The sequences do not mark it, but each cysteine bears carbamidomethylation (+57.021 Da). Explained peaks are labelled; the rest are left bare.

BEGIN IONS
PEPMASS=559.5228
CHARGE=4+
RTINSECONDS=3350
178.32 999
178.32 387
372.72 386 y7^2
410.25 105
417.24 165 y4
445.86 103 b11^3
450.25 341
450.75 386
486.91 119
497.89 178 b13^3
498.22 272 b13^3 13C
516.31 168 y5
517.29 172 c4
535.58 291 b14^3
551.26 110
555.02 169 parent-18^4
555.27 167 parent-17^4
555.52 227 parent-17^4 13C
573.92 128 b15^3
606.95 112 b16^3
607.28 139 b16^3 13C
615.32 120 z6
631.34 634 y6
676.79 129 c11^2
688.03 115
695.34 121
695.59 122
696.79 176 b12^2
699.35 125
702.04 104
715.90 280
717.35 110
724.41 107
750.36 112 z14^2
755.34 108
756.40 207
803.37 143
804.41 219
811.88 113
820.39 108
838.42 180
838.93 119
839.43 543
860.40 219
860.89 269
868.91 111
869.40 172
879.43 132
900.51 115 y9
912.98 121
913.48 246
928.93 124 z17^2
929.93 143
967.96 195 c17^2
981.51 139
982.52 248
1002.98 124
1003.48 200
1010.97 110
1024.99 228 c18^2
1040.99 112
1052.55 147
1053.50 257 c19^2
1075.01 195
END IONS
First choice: AKYHGYDNEQEGVLDVVNGK
Confidence: firm, 99%
Also possible: -
Bonds covered: 12 of 19; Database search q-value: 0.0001; Order taken from the database: A1-Y3, G5-Y6, D7-E11

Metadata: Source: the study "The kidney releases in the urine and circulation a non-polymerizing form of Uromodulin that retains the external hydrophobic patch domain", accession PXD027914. Experimental condition: organism: Homo sapiens; method: Orbitrap Fusion Lumos, trypsin digest, EThcD. Digested with trypsin. Ion dissociation was performed by EThcD.